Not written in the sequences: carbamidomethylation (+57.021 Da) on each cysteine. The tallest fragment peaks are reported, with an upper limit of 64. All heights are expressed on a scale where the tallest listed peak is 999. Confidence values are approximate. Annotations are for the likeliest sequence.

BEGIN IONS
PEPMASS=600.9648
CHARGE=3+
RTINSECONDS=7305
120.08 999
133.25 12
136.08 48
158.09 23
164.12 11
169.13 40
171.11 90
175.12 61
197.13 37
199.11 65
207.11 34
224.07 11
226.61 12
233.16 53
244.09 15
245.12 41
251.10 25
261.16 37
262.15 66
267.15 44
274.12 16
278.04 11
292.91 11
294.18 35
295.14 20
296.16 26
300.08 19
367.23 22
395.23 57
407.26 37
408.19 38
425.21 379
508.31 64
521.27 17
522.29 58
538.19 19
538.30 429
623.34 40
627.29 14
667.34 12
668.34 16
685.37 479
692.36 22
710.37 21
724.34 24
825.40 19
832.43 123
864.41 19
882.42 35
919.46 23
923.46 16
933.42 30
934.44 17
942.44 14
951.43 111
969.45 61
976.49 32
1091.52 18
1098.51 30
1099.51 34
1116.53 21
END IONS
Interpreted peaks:
ion	m/z
y1	175.12
y2	262.15
y3	425.21
y4	538.30
y5	685.37
y6	832.43
y7	919.46
y8	976.49
y9	1091.52
b2	199.11
b3	296.16
b4	395.23
b5	508.31
b6	623.34
b7	710.37
b8	825.40
b9	882.42
b10	969.45
b11	1116.53
y1-NH3	158.09
y2-NH3	245.12
y3-NH3	408.19
y4-NH3	521.27
y5-NH3	668.34
b7-H2O	692.36
b9-H2O	864.41
b10-H2O	951.43
b11-H2O	1098.51
a2	171.11
a4	367.23
PV-CO internal	169.13
PV internal	197.13
FL-CO internal	233.16
YS internal	251.10
FL internal	261.16
FF-CO internal	267.15
PPV internal	294.18
FF internal	295.14
PPVL internal	407.26
PPVLD internal	522.29
F immonium	120.08
Y immonium	136.08
b11-H2O 13C	1099.51
Assignment: TPPVLDSDGSFFLYSR (firm, 99%)
Modifications: none; Formula: C83H121N19O26; Calculated monoisotopic mass: 1799.8730 Da; Explained intensity: 93%; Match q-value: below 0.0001; Observed mass: 1799.873 Da; Cleavage: one end was not made by the enzyme; Residues the ladder does not order: T1-P2

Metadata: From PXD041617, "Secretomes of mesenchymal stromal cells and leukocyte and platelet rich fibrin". The specimen is from Homo sapiens. Conditioned media (48 h supplement-free culture or L-PRF), 3 kDa ultrafiltration, BCA assay, 10 µg protein trypsin digested; 0.5 µg peptides on Ultimate 3000 nano-LC with Orbitrap Exploris 480, label-free quantitation. Protein cleavage by trypsin. Fragmented using HCD.